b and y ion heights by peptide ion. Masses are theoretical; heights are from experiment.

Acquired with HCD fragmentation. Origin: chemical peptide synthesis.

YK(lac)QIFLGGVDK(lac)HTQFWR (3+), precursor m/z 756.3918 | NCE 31
175.119=0.78 = y1; 361.198=0.28 = y2; 364.187=1.00 = b2; 437.720=0.03 = y6++; 490.266=0.02 = b8++
492.245=0.80 = b3; 537.778=0.11 = y7++; 595.291=0.46 = y8++; 597.314=0.05 = b10++; 605.329=0.21 = b4
636.325=0.15 = y4; 644.825=0.02 = y9++; 673.336=0.05 = y10++; 701.847=0.65 = y11++; 737.373=0.42 = y5
752.398=0.18 = b5; 758.389=0.54 = y12++; 831.923=0.77 = y13++; 865.482=0.04 = b6; 874.432=0.39 = y6
888.465=0.32 = y14++; 922.503=0.01 = b7; 952.494=0.02 = y15++; 1052.552=0.11 = y16++; 1074.548=0.11 = y7
1189.575=0.21 = y8; 1345.665=0.06 = y10; 1393.736=0.03 = b11; 1402.686=0.20 = y11; 1515.770=0.09 = y12

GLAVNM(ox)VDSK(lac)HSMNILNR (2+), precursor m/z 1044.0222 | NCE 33
171.113=0.59 = b2; 175.119=0.56 = y1; 242.150=1.00 = b3; 289.162=0.24 = y2; 341.218=0.20 = b4
402.246=0.32 = y3; 515.330=0.15 = y4; 629.373=0.27 = y5; 743.378=0.08 = y12++; 760.413=0.11 = y6
847.445=0.68 = y7; 984.504=0.59 = y8; 1184.620=0.19 = y9; 1271.652=0.44 = y10; 1386.679=0.46 = y11
1485.748=0.18 = y12

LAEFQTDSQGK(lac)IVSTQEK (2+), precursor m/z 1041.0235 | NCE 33
147.113=0.12 = y1; 185.128=0.41 = b2; 276.155=0.18 = y2; 314.171=0.45 = b3; 404.214=0.09 = y3
461.239=0.10 = b4; 505.262=0.23 = y4; 592.294=1.00 = y5; 691.362=0.65 = y6; 804.446=0.38 = y7
805.373=0.09 = b7; 1004.562=0.12 = y8; 1061.584=0.55 = y9; 1189.642=0.10 = y10; 1276.674=0.33 = y11
1391.701=0.24 = y12; 1492.749=0.46 = y13; 1620.807=0.11 = y14